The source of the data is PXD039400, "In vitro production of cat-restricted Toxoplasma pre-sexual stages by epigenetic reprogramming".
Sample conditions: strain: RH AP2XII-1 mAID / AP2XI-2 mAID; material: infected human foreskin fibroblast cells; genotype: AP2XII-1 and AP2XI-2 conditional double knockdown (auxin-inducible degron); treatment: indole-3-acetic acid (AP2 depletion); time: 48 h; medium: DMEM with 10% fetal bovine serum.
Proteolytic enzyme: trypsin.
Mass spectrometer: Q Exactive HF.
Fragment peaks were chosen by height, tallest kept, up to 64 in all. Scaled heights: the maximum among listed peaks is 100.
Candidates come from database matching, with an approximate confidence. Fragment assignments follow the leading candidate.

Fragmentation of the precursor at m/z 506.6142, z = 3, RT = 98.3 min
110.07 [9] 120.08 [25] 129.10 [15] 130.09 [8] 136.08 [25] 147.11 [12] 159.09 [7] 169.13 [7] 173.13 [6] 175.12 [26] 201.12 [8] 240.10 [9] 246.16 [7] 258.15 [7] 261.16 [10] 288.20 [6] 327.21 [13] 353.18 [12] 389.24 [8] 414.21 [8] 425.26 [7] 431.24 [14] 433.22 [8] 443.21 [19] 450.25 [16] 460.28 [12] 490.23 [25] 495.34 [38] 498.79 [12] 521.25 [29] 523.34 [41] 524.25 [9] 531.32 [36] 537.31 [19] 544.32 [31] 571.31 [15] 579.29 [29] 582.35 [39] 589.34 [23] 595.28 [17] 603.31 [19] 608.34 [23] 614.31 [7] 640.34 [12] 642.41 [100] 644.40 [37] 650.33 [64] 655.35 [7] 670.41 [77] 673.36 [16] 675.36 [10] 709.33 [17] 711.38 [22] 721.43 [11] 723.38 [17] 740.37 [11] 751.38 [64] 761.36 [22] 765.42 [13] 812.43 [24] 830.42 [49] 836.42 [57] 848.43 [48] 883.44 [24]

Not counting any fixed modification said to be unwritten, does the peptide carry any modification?
Modifications to report: none.

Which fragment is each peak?
642.41 is a6, 670.41 is b6, 751.38 is y6, 650.33 is y5, 830.42 is y7-H2O, 848.43 is y7, 523.34 is b5, 495.34 is a5, 579.29 is y4, 175.12 is y1, 120.08 is immonium F, 450.25 is y3, 327.21 is b3, 433.22 is y3-NH3

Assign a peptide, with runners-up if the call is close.
LGRPVFPTAEQFR (very high, 99%)

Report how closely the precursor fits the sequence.
That is an error of +3.8 ppm, since the calculated m/z is 506.6123.